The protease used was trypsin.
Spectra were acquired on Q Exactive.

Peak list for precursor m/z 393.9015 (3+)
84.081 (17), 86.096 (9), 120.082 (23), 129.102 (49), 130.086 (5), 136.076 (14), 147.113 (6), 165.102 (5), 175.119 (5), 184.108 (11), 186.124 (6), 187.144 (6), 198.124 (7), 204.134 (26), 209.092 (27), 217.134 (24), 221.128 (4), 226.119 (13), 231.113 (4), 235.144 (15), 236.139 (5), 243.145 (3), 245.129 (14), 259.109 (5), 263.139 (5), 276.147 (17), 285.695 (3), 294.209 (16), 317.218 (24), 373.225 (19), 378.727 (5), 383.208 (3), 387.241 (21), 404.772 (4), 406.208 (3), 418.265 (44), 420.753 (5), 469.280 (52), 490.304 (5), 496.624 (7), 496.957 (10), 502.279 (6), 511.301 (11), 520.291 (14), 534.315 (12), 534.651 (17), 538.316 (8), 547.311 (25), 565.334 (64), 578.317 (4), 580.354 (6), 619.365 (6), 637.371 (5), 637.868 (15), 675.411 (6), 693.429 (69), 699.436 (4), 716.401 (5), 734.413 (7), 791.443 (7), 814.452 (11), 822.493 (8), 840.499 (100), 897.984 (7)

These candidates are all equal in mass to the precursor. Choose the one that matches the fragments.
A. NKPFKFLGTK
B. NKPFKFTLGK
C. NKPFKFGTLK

B
The b and y ions that match come to 8 for A, 10 for B and 8 for C.

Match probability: 0.99
Assignments:
84.081,Imm-K-17
86.096,Imm-L/I
120.082,Imm-F
129.102,y(1)-18
130.086,y(1)-17
147.113,y(1)
186.124,y(2)-18
204.134,y(2)
217.134,PF-28 internal
226.119,b(2)-17
243.145,b(2)
245.129,PF internal
317.218,y(3)
373.225,KPF internal
418.265,y(4)
420.753,y(7)^2
469.280,y(8)^2
490.304,KFTL internal
520.291,PFKF internal
565.334,y(5)
693.429,y(6)
822.493,y(7)-18
840.499,y(7)